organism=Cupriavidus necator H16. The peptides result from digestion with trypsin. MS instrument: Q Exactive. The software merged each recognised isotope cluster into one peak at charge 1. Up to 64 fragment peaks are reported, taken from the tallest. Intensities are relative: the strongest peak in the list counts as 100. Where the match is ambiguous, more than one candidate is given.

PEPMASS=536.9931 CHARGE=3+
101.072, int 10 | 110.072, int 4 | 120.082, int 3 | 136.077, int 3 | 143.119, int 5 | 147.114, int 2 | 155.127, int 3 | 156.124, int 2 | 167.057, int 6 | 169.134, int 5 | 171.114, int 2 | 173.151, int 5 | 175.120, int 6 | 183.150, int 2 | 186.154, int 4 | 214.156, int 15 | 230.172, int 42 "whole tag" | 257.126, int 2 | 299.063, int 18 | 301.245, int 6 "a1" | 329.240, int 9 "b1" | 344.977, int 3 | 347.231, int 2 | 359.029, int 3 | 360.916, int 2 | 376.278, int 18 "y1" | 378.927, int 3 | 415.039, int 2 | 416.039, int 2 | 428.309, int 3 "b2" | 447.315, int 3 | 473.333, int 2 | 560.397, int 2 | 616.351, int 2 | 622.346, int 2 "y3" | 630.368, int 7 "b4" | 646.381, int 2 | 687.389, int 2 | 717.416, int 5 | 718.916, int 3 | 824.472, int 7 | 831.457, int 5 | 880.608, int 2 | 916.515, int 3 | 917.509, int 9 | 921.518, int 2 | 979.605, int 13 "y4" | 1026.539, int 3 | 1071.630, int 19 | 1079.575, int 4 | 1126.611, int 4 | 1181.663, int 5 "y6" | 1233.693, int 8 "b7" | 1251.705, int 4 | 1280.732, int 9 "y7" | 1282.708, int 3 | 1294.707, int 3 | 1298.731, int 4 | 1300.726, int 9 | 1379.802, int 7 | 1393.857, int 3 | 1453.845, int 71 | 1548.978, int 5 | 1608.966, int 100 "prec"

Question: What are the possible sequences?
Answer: [TMT6plex]-VVSDK[TMT6plex]MDK[TMT6plex]
Confidence: 0.98

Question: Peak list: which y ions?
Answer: y1, y3, y4, y6 and y7.